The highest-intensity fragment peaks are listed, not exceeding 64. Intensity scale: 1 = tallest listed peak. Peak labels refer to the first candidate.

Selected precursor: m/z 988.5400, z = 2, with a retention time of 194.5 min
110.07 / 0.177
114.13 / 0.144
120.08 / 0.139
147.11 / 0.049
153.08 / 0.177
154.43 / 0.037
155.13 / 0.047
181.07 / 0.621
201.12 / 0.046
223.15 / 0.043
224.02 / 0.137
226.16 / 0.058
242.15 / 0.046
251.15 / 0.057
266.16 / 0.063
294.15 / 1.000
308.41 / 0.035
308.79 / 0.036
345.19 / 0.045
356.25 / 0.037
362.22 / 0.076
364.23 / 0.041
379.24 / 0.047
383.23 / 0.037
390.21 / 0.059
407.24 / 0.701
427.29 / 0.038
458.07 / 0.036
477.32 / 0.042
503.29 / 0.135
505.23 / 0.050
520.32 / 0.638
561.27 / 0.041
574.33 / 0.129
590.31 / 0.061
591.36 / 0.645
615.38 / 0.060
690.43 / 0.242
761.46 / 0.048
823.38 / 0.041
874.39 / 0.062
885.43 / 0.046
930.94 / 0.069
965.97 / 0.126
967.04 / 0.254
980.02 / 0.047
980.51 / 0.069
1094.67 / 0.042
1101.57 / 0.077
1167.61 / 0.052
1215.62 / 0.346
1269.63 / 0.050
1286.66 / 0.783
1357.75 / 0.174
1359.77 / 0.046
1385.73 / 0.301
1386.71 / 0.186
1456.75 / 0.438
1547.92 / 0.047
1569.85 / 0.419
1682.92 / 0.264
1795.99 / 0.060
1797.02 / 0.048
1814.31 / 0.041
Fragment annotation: 147.11: y1+; 615.38: y5+; 1101.57: y9+; 1215.62: y10+; 1286.66: y11+; 1385.73: y12+; 1456.75: y13+; 1569.85: y14+; 1682.92: y15+; 181.07: b1+; 294.15: b2+; 407.24: b3+; 520.32: b4+; 591.36: b5+; 690.43: b6+; 761.46: b7+; 356.25: y3-NH3+; 1269.63: y11-NH3+; 153.08: a1+; 266.16: a2+; 379.24: a3+; 980.02: p-NH3++; 242.15: int QL; 110.07: imm(H)
Best hit: (+43.01)-HILLAVANDEELNQLLK 99%
Elemental formula: C87H146N24O28; Theoretical neutral mass: 1975.0738 Da; Explained intensity: 71%; Bond coverage: 10 of 16; Order not shown by the fragments: D9-L12, N13-L16

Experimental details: The sample originates from Homo sapiens. Conditions of this sample: material: cells; strain: 143B.TK- and its rho0 derivative (mixed); method: SILAC labelling, Q Exactive; silac mix: rho0 cells versus parental 143B.TK- cells; fraction: pH 11. Proteins were proteolysed with trypsin. Frag. method: HCD.